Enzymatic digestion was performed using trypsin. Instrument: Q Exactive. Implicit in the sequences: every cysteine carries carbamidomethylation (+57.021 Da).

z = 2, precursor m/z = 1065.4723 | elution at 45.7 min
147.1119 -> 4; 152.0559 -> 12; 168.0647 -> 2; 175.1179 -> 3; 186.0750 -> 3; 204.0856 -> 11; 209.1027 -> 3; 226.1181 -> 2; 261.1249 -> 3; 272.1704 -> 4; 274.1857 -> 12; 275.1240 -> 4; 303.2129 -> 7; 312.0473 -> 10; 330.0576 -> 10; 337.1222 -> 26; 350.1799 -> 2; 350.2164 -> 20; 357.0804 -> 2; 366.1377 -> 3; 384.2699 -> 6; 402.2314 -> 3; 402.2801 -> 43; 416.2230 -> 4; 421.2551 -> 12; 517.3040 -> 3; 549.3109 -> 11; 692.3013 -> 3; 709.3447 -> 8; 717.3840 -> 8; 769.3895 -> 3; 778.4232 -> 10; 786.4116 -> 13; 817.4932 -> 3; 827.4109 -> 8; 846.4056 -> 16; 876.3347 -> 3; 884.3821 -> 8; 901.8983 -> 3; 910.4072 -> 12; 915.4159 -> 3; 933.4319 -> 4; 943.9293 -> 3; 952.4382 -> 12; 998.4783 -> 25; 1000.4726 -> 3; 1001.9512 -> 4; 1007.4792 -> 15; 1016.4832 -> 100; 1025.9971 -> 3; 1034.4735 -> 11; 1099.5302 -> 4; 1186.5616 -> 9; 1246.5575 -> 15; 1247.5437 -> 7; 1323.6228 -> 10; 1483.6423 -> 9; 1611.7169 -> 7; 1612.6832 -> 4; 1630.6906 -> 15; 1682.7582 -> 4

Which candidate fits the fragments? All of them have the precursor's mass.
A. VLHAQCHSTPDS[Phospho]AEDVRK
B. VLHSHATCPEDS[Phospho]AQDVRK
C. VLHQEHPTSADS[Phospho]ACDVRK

The peptide is VLHAQCHSTPDS[Phospho]AEDVRK (A).

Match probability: 99%
Assignments: [(147.1119, "y1"), (303.2129, "y2"), (402.2801, "y3"), (517.3040, "y4"), (717.3840, "y6"), (884.3821, "y7"), (350.2164, "b3"), (421.2551, "b4"), (549.3109, "b5"), (709.3447, "b6"), (846.4056, "b7"), (933.4319, "b8"), (1034.4735, "b9"), (1246.5575, "b11"), (384.2699, "y3-H2O"), (786.4116, "y7-H3PO4"), (998.4783, "y9-H3PO4"), (1099.5302, "y10-H3PO4"), (1186.5616, "y11-H3PO4"), (1323.6228, "y12-H3PO4"), (1483.6423, "y13-H3PO4"), (1611.7169, "y14-H3PO4"), (1682.7582, "y15-H3PO4"), (910.4072, "y16-H3PO4(2+)"), (915.4159, "b8-H2O"), (1630.6906, "b15-H3PO4"), (1016.4832, "prec-H3PO4(2+)"), (209.1027, "int(HA)")]